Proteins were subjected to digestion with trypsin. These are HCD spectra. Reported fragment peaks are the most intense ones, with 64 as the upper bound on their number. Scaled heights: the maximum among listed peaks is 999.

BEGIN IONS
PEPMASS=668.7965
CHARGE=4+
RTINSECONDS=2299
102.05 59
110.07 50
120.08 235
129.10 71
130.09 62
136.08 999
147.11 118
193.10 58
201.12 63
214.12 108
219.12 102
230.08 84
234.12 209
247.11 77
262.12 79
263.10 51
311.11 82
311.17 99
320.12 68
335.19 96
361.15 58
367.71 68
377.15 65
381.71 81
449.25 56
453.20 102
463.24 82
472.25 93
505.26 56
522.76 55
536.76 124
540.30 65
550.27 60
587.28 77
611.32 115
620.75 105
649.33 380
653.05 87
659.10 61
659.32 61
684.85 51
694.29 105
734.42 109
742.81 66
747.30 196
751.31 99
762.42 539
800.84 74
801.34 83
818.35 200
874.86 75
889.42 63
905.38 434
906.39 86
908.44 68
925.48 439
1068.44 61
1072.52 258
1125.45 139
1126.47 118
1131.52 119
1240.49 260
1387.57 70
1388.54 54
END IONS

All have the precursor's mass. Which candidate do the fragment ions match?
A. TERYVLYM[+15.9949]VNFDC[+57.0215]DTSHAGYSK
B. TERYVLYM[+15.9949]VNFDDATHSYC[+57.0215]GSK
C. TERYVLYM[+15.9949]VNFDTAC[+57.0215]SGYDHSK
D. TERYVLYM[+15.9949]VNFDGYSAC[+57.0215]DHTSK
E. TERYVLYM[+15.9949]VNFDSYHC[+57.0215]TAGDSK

TERYVLYM[+15.9949]VNFDGYSAC[+57.0215]DHTSK, labeled D.

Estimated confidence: confident, 99%
Fragment assignments: 147.11 (y1), 335.19 (y3), 472.25 (y4), 587.28 (y5), 747.30 (y6), 818.35 (y7), 905.38 (y8), 453.20 (y8(2+)), 1068.44 (y9), 1125.45 (y10), 1240.49 (y11), 620.75 (y11(2+)), 1387.57 (y12), 694.29 (y12(2+)), 751.31 (y13(2+)), 800.84 (y14(2+)), 550.27 (b4), 649.33 (b5), 762.42 (b6), 381.71 (b6(2+)), 925.48 (b7), 463.24 (b7(2+)), 1072.52 (b8), 536.76 (b8(2+)), 129.10 (y1-H2O), 130.09 (y1-NH3), 734.42 (a6), 214.12 (int VN), 219.12 (int M[+15.9949]V-CO), 234.12 (int NF-CO), 247.11 (int M[+15.9949]V), 262.12 (int NF), 311.11 (int YM[+15.9949]), 320.12 (int FDG), 361.15 (int M[+15.9949]VN), 377.15 (int NFD), 102.05 (immonium E), 110.07 (immonium H), 120.08 (immonium F), 136.08 (immonium Y)